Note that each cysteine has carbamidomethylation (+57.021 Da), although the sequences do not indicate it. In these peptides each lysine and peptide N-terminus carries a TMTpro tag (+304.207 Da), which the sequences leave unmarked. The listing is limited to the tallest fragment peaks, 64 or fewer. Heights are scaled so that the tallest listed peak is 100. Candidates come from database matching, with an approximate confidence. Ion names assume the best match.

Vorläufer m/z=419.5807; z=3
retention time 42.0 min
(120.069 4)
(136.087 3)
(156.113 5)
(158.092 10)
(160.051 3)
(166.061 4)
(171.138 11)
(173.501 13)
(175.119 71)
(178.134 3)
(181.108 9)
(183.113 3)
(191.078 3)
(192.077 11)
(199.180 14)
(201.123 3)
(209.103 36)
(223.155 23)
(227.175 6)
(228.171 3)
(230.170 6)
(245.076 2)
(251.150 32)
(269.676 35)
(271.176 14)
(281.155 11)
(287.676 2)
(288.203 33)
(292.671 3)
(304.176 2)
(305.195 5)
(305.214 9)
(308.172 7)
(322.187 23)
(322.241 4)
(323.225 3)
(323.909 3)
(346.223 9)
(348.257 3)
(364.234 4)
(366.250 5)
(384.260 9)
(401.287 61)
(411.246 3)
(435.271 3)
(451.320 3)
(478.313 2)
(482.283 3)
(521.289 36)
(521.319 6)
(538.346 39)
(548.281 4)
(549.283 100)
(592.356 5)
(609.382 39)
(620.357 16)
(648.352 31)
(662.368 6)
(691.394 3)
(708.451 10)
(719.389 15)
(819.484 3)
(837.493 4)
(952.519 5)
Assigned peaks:
  175.119 y1
  288.203 y2
  538.346 y4
  269.676 y4^2
  609.382 y5
  305.195 y5^2
  708.451 y6
  837.493 y7
  549.283 b2
  648.352 b3
  719.389 b4
  158.092 y1-17
  271.176 y2-17
  521.319 y4-17
  592.356 y5-17
  819.484 y7-18
  521.289 a2
  620.357 a3
  691.394 a4
  223.155 internal LH-28
  251.150 internal LH
  322.187 internal ALH
  364.234 internal LHL
  435.271 internal ALHL
  305.214 cleaved tag
Sequences that fit:
1. DEVALHLR: uncertain
2. DEVALLHR: outside chance
The peaks leave doubt about the order of one residue pair.
Observed mass: 1255.720 Da

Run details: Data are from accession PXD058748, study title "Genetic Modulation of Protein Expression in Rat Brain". Taxonomy: Rattus norvegicus. Recorded for this sample: material: whole brain. The protease used was trypsin. Measured on Orbitrap Fusion (HCD).